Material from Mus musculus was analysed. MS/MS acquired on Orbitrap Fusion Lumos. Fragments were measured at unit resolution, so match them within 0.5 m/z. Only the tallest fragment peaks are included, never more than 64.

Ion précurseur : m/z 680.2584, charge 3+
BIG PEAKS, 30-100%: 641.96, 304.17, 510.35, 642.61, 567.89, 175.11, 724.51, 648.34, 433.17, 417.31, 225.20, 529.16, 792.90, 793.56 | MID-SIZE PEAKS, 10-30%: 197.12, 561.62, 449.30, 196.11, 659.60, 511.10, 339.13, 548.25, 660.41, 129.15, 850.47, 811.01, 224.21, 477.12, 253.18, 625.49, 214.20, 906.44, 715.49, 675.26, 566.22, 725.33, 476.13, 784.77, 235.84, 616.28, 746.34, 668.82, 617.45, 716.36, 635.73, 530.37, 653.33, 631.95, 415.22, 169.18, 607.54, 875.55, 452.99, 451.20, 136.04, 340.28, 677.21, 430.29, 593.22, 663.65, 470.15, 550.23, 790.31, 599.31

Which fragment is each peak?
y1 +R at 175.11; y2 +E at 304.17; y3 +E at 433.17; y4 +D at 548.25; y5 +E at 677.21; y8^2+ +ADR at 510.35; y9^2+ +D at 567.89; y10^2+ +D at 625.49; b6 at 790.31; b12^2+ at 746.34; y3-H2O at 415.22; y12-H3PO4^2+ at 724.51; y13-H3PO4^2+ at 792.90; y14-H3PO4^2+ at 850.47; b2-H2O at 224.21; b4-H2O at 476.13; a2 at 214.20; b3-H2O or y5^2+ at 339.13; y10^3+ or y6^2+ at 417.31

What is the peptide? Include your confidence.
1. QLDHES[Phospho]DDADREDEER 99%

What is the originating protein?
DmX-like protein 2 (Dmxl2, Q8BPN8), residues 418 to 433.

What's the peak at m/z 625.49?
The ion y10^2+ gives the peak at m/z 625.49; it corresponds to the last 10 residues (DDADREDEER), charge 2+.